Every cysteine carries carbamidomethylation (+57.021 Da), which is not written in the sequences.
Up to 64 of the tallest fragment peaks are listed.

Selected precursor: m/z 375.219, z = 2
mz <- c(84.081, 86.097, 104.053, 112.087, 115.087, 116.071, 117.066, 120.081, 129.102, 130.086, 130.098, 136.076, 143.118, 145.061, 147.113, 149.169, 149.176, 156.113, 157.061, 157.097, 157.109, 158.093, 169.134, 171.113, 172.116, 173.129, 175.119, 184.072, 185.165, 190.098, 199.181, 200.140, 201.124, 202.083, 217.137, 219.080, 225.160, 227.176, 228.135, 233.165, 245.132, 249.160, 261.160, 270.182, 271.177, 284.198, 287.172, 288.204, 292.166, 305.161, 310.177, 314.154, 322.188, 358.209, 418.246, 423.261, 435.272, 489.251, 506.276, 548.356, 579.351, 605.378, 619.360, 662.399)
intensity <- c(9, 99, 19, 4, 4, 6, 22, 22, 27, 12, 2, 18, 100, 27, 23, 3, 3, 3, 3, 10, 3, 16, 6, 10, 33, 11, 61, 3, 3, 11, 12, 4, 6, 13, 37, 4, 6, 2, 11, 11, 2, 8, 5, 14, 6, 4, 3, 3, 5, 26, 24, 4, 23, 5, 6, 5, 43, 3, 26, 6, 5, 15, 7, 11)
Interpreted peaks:
- imm. L/I, 86.097
- imm. R-17, 112.087
- a_2, 117.066
- imm. F, 120.081
- int GI-28, 143.118
- b_2, 145.061
- y_1-18, 157.109
- y_1-17, 158.093
- int GI, 171.113
- y_1, 175.119
- b_3-18, 184.072
- int II-28, 199.181
- b_3, 202.083
- int II, 227.176
- int GGI, 228.135
- int IF-28, 233.165
- int IF, 261.160
- int GII, 284.198
- y_2-17, 305.161
- y_2, 322.188
- y_3-17, 418.246
- y_3, 435.272
- y_4, 548.356
- y_5, 605.378
- y_6, 662.399
Putative peptide: SGGIIFR
Estimated confidence: 0.99
Could also be: none
Formula: C34H56N10O9; Explained intensity: 59%; Organism: Fusobacterium nucleatum; Order not shown by the fragments: none

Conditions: The sample derives from Fusobacterium nucleatum subsp. nucleatum ATCC 23726. The sample: strain: ATCC 23726; material: cells; genome: NZ_CP028109.1. The enzyme used for digestion was trypsin. Spectra were recorded on Orbitrap Fusion using HCD fragmentation.